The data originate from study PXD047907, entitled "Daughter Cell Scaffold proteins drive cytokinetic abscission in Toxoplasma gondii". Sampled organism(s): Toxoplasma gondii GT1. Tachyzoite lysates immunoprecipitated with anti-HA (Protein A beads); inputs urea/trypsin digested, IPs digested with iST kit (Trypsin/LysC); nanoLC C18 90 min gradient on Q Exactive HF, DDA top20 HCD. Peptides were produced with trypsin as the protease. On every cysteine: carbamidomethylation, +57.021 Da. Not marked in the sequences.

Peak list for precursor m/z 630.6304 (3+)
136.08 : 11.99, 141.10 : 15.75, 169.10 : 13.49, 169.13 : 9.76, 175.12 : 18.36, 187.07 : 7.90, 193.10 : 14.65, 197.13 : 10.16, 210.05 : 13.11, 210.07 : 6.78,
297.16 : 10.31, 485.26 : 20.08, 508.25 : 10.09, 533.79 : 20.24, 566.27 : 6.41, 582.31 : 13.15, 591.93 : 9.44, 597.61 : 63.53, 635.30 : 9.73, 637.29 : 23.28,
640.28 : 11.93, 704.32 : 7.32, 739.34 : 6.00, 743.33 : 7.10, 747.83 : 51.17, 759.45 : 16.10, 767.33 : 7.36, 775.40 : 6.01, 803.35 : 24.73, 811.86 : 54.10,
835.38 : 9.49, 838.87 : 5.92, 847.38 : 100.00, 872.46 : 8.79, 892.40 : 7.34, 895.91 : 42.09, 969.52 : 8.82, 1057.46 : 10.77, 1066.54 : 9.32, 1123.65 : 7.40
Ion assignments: {"y1": 175.12, "y4": 508.25, "y5": 637.29, "y11^2": 640.28, "y12^2": 704.32, "y13^2": 747.83, "y14^2": 811.86, "y15^2": 847.38, "y16^2": 895.91, "y16^3": 597.61, "b2": 197.13, "y14-NH3^2": 803.35, "y15-NH3^2": 838.87, "a2": 169.13, "int(PA-CO)": 141.10, "int(PA)": 169.10, "int(GE)": 187.07, "int(PAQ)": 297.16}
Sequences that fit:
* VPAQSQGRGEQDEGFER, probability 99%
Modified residues: none; Explained intensity: 68%; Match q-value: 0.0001; Source protein: Putative eukaryotic initiation factor-3 subunit 10 (TGGT1_201680, S7WB14); Observed mass: 1888.869 Da